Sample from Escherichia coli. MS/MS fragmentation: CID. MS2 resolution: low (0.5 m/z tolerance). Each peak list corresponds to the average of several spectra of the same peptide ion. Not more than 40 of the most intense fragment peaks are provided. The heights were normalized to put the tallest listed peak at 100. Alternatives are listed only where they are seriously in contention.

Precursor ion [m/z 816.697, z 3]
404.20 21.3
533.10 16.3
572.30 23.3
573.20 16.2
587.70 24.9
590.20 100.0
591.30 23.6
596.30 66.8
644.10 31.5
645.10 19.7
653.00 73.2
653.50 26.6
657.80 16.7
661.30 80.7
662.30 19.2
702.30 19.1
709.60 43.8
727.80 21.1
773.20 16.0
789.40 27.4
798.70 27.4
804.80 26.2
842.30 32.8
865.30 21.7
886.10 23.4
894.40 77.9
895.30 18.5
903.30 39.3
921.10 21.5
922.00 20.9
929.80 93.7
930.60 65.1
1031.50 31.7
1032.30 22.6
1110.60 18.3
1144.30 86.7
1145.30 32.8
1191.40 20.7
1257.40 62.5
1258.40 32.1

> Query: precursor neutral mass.
Subtract 1.00728 from the m/z and multiply the result by 3: 2447.069 Da.

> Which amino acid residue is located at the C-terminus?
Arginine (R)

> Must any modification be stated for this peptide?
Yes. Modification list: carbamidomethylation on C5 and carbamidomethylation on C13.

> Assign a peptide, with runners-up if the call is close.
LDAEC(cam)IDDVILGC(cam)ANQAGEDNR
Probability: 99%

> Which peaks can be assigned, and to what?
404.20 is y3; 533.10 is y4; 590.20 is y5; 661.30 is y6; 789.40 is y7; 903.30 is y8; 1191.40 is y11; 596.30 is y11++; 653.00 is y12++; 709.60 is y13++; 1110.60 is y20++; 702.30 is b6; 1031.50 is b9; 1144.30 is b10; 1257.40 is b11; 657.80 is b12++; 773.20 is b14++; 894.40 is b16++; 929.80 is b17++; 921.10 is b17-H2O++; 591.30 is y5 isotope; 662.30 is y6 isotope; 1032.30 is b9 isotope; 1145.30 is b10 isotope; 1258.40 is b11 isotope

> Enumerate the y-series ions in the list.
y3, y4, y5, y6, y7, y8, y11, y12, y13 and y20.

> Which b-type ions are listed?
b6, b9, b10, b11, b12, b14, b16 and b17.